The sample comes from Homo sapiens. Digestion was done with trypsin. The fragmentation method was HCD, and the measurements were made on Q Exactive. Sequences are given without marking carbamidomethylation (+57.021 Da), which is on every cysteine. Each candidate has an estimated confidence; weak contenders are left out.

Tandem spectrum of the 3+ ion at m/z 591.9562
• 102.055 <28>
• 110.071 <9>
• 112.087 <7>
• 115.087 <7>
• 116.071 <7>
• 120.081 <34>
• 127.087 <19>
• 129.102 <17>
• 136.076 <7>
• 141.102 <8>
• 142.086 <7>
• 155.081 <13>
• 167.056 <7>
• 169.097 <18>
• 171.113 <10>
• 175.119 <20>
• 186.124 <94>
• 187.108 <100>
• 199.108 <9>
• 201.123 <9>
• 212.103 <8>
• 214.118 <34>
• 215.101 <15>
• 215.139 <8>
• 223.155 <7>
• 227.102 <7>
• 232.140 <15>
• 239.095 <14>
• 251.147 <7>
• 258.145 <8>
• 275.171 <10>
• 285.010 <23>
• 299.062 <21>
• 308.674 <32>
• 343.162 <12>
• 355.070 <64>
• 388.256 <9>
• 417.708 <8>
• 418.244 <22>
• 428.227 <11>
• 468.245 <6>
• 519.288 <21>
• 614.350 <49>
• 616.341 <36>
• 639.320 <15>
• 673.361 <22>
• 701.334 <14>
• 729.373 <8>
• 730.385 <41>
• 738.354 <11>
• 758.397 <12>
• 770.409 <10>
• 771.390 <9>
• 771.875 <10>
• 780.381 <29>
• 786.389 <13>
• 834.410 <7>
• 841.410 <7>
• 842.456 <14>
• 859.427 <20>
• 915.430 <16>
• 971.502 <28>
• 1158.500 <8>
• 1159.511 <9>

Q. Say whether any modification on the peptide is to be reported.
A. No, there is none to report.

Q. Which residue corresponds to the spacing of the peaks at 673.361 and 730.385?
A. A gap of 57.024 fits glycine (G), residue mass 57.021.

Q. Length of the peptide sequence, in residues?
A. Its length is 17 residues.

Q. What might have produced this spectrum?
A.
1. DVGRPNFEEGGPTSVGR (confidence 0.99)

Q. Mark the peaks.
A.
mz,ion
102.055,immonium E
112.087,immonium R-NH3
120.081,immonium F
127.087,int. GP-CO
155.081,int. GP
171.113,int. PT-CO
175.119,y(1)
187.108,a(2)
199.108,int. PT
212.103,int. PN
215.101,b(2)
232.140,y(2)
308.674,y(6) 2+
343.162,int. GPTS
418.244,y(4)
428.227,b(4)
519.288,y(5)
616.341,y(6)
639.320,b(6)
673.361,y(7)
730.385,y(8)
758.397,a(7)
780.381,y(15) 2+
786.389,b(7)
841.410,y(9)-H2O
859.427,y(9)
915.430,b(8)

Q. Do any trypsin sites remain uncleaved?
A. None.

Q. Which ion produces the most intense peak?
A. It is a(2) at m/z 187.108: the first 2 residues (DV), charge 1+, minus CO.

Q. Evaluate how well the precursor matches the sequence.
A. Computed m/z 591.9553, giving +1.5 ppm error.

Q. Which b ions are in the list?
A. b2, b4, b6, b7 and b8.